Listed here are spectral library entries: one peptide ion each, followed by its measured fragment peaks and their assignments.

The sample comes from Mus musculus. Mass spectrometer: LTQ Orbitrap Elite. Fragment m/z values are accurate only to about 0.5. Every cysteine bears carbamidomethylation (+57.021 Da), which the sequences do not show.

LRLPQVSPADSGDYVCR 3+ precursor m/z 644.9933
348.09/12;
354.14/21;
383.92/13;
397.86/34 (b7 2+);
410.53/13;
481.97/25 (b9 2+);
488.30/20;
539.23/17;
561.23/17;
570.36/100 (y10 2+);
571.07/40;
583.05/29 (b11 2+);
592.25/19;
597.36/15 (y4);
599.41/12;
602.47/24;
608.67/33;
609.56/12;
610.30/20;
611.24/19;
612.86/16;
614.04/49 (y11 2+);
615.28/27;
616.32/23;
622.27/28;
623.31/22;
624.25/33;
625.42/13;
627.39/31;
628.11/21;
630.50/34;
632.35/12;
633.26/26;
634.09/21;
635.88/43;
636.76/58;
637.60/19;
669.54/12;
695.66/15;
699.45/49;
707.52/37 (b6);
708.49/22 (b6 iso1);
712.44/19 (y5);
750.69/33 (b14 2+);
769.60/34;
770.52/14;
773.38/14;
776.17/17 (y14 2+);
789.45/29;
794.57/64 (b7);
795.66/28 (b7 iso1);
800.28/22 (b15 2+);
802.52/19;
817.50/21;
820.69/17;
854.03/24;
854.74/13;
856.34/19 (y7);
909.58/50;
971.43/17 (y8);
1003.76/18;
1088.81/15;
1116.87/21;
1139.55/26 (y10)
ID confidence: 99%